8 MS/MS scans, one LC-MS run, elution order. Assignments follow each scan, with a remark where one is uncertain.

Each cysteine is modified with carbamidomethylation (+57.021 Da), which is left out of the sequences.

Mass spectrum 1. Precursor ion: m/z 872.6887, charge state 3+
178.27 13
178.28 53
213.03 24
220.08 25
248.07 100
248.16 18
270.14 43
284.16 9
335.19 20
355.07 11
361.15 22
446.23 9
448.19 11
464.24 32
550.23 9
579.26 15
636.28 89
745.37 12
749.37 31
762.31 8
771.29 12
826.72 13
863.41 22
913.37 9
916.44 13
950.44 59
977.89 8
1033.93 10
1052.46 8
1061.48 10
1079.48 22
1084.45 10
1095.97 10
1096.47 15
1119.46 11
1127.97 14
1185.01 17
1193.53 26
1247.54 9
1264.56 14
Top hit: SCLSTIESESSM[+15.9949]ANESNIGDESTK, carrying an aluminium ion in place of three protons (+23.958 Da) at an undetermined site
Confidence in the match: 0.90
Species: Saccharomyces cerevisiae
Ions assigned: b2 248.07, y6 636.28, y9 950.44, y4 464.24, y7 749.37, y11 1193.53, a2 220.08, y10 1079.48, b3 361.15, y8 863.41, y3 335.19, y2 248.16, y5 579.26, y12 1264.56, b4 448.19, y10-H2O 1061.48, y4-H2O 446.23, y12-NH3 1247.54

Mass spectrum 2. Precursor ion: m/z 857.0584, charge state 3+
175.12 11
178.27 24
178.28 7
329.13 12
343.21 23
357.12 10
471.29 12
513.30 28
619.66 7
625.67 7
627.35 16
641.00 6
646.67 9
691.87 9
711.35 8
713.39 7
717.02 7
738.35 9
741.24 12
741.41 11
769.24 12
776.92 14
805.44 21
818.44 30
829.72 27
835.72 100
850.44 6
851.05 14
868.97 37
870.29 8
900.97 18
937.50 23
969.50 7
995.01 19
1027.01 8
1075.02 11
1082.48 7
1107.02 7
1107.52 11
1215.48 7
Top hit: CN[-17.0265]VCDHTM[+15.9949]AVEIDRGVIQEPAR
Confidence in the match: 0.75
Competing matches: anything else (confidence 0.25)
Ions assigned: parent-CH4SO(3+) 835.72, y16-CH4SO(2+) 868.97, y15-CH4SO(2+) 818.44, y9(2+) 513.30, y17-CH4SO(2+) 937.50, y3 343.21, y18-CH4SO(2+) 995.01, y16(2+) 900.97, y11(2+) 627.35, parent-H2O(3+) 851.05, y14(2+) 776.92, a6 741.24, a3 329.13, b6 769.24, y19-CH4SO(2+) 1075.02, y1 175.12, y19(2+) isotope 1107.52, y13(2+) 741.41, b3 357.12, y12(2+) 691.87, y19(3+) 738.35, b7 870.29, y18(2+) 1027.01, y6 713.39, y17(2+) 969.50, y19(2+) 1107.02, y15(2+) 850.44

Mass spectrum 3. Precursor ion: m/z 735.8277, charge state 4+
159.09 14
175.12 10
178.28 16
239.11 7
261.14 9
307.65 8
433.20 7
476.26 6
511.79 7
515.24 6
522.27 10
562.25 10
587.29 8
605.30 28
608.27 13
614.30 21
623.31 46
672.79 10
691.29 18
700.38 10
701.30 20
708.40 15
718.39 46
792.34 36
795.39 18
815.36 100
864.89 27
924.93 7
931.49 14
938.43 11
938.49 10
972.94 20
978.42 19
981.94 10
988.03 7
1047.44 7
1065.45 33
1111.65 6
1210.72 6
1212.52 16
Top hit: RREGN[+0.9840]TANEGEEGLDVFSWTEEEER
Confidence in the match: 0.85
Competing matches: anything else (confidence 0.15)
Mass error: +0.4 ppm
Species: Saccharomyces cerevisiae
Stretches of unproven order: R1-N5, T6-E9, G10-E11, L14-D15
Ions assigned: b15(2+) 815.36, y6 792.34, y8 1065.45, b16(2+) 864.89, b5 614.30, b13(2+) 701.30, b18-H2O(2+) 972.94, y7 978.42, y5 691.29, y9 1212.52, Imm-W 159.09, b11(2+) 608.27, b17(2+) 938.43, y1 175.12, b12(2+) 672.79, y4 562.25, b18(2+) 981.94, b5(2+) 307.65, y8-H2O 1047.44, y3 433.20, b9(2+) 515.24

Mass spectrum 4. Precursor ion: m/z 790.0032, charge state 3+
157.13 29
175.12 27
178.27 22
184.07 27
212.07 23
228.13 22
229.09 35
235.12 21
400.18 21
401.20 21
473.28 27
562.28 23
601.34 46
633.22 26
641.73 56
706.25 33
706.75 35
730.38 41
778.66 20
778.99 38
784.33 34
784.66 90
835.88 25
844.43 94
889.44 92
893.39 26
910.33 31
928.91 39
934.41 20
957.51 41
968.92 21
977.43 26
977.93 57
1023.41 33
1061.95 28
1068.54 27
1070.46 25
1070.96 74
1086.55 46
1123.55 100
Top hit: NNGESAIEQGEDEINEQLNAR + a calcium ion in place of two protons (+37.947 Da) (site open)
Confidence in the match: 0.40
Competing matches: anything else (confidence 0.60)
Ions assigned: y7 844.43, parent-NH3(3+) isotope 784.66, y17(2+) isotope 977.93, y9 1086.55, y5 601.34, y6 730.38, y8 957.51, b2 229.09, parent-NH3(3+) 784.33, y19-NH3(2+) 1061.95, y1 175.12, y4 473.28, y9-H2O 1068.54, y17(2+) 977.43, y19(2+) 1070.46, b2-NH3 212.07, y17-NH3(2+) 968.92, internal ESAI 401.20

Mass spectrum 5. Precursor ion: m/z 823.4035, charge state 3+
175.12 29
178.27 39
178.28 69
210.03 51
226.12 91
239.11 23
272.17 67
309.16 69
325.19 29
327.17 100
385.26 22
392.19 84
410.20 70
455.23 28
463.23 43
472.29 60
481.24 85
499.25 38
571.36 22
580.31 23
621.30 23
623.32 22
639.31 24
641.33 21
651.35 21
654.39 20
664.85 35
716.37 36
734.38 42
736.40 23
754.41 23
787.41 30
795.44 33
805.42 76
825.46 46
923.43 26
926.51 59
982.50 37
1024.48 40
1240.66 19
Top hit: HTTSITINNFNSITGNT[+79.9663]VSLPR via the M+1 peak
Confidence in the match: 0.99
Species: Saccharomyces cerevisiae
Stretches of unproven order: H1-T2, T3-T6, F10-I13, G15-T17
Ions assigned: y2 272.17, y4 472.29, y9-H3PO4 926.51, y8-H3PO4 825.46, y9 1024.48, b9 982.50, y1 175.12, y8 923.43, b7 754.41, b7-H2O 736.40, b2 239.11, y3 385.26, y5 571.36, b6-H2O 623.32, b6 641.33, y6-H3PO4 654.39, y12-H3PO4 1240.66

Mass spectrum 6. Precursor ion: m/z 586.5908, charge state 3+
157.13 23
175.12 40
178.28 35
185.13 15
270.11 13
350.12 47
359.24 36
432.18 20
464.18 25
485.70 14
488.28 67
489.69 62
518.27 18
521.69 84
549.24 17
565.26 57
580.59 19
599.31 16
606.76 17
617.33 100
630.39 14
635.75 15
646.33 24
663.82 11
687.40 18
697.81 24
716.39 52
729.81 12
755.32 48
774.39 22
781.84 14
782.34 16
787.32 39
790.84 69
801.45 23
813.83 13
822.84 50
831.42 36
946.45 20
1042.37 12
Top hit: LADM[+15.9949]VDIDDVEEALR plus a calcium ion in place of two protons (+37.947 Da), site not determined
Confidence in the match: 0.90
Species: Saccharomyces cerevisiae
Ions assigned: y5 617.33, y14-CH4SO(2+) 790.84, y4 488.28, parent-CH4SO(3+) 565.26, y6 716.39, y14(2+) 822.84, y13-CH4SO(2+) 755.32, y1 175.12, y13(2+) 787.32, y7 831.42, y3 359.24, y12-CH4SO(2+) 697.81, a2 157.13, parent-H2O(3+) 580.59, y9(2+) 549.24, y10(2+) 606.76, y5-H2O 599.31, b2 185.13, y14-H2O(2+) 813.83, b9 1042.37, y12(2+) 729.81

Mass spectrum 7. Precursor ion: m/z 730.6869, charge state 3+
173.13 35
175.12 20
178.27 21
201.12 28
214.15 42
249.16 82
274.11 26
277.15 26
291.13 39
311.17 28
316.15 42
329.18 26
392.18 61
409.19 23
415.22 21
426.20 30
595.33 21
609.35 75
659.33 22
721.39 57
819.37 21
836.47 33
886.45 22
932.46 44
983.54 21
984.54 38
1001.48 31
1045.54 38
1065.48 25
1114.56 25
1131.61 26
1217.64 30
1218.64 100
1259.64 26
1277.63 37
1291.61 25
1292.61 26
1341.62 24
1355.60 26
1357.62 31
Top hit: no reliable match

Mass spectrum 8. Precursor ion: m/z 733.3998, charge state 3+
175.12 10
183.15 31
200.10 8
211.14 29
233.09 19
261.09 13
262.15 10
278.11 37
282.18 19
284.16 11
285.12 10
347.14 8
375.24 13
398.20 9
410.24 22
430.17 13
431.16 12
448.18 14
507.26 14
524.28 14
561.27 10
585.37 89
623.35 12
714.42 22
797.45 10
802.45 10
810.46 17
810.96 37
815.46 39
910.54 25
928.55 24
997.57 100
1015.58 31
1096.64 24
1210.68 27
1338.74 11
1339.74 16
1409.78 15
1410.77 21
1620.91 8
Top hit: unidentified

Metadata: This one is from Saccharomyces cerevisiae. Conditions of this sample: run type: fraction series; material: purified MCM2-7 double hexamer-Sld3/Sld7 protein complex; treatment: BS3 crosslinking; dose: 5 mM BS3; extract: tryptic peptides, size exclusion enriched crosslinked peptides; fraction: SEC fraction 9. Digestion: trypsin. Instrument | Orbitrap Fusion Lumos.